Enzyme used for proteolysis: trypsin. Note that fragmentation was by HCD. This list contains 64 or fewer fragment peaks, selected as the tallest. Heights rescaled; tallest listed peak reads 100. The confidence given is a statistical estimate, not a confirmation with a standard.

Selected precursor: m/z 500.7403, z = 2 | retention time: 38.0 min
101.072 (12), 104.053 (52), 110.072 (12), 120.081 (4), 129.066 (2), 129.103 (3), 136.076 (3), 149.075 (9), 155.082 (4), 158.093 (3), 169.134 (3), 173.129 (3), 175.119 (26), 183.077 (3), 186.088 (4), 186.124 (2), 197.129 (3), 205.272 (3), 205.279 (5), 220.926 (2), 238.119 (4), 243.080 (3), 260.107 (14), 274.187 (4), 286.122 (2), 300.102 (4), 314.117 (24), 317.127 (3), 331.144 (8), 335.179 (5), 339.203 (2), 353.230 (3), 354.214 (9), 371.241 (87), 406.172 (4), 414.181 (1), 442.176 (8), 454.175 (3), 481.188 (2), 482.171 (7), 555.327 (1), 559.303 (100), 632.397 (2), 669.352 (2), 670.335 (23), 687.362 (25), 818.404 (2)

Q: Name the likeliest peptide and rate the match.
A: {"[-17.0265]-QAMQGMPVR": "very high, 99%"}

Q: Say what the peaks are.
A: 101.072 immonium Q | 104.053 immonium M | 155.082 a2 | 158.093 y1-NH3 | 169.134 internal-PV-CO | 175.119 y1 | 183.077 b2 | 186.088 internal-QG | 197.129 internal-PV | 260.107 internal-MQ | 274.187 y2 | 286.122 a3 | 314.117 b3 | 317.127 internal-MQG | 331.144 internal-AMQ | 353.230 y3-H2O | 354.214 y3-NH3 | 371.241 y3 | 414.181 a4 | 442.176 b4 | 481.188 b5-H2O | 482.171 b5-NH3 | 559.303 y5 | 670.335 y6-NH3 | 687.362 y6 | 818.404 y7

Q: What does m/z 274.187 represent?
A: The signal at m/z 274.187 is annotated y2: the last 2 residues (VR), charge 1+.